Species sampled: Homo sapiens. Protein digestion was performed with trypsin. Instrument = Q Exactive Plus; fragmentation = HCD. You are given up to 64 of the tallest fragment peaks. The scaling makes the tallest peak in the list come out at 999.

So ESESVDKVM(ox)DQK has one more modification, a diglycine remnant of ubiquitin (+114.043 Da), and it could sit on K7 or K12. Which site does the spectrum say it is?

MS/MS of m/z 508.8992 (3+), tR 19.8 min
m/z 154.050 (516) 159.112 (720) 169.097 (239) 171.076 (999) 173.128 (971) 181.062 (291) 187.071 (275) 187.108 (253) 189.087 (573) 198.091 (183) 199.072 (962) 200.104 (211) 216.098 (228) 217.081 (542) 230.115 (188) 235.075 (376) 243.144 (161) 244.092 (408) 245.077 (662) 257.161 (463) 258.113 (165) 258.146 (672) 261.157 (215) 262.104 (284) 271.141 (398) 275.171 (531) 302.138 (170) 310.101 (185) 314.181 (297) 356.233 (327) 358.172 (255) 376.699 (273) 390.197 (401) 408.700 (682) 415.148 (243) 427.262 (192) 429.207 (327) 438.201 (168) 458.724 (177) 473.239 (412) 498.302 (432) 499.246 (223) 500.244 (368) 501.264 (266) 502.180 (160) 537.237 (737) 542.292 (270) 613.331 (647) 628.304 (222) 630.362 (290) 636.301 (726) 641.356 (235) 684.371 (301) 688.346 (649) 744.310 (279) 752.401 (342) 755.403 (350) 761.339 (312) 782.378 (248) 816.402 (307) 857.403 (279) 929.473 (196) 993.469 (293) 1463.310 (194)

For y2 at 275.171, y4 at 537.237 and y5 at 636.301, K7 gives a match and placement on K12 gives none. The modification resides on K7; written in full, ESESVDK(gg)VM(ox)DQK.

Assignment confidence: 0.99
Peak labels:
275.171  y2
390.197  y3
537.237  y4
636.301  y5
993.469  y7
217.081  b2
257.161  y2-H2O
258.146  y2-NH3
929.473  y7-CH4SO
199.072  b2-H2O
415.148  b4-H2O
189.087  a2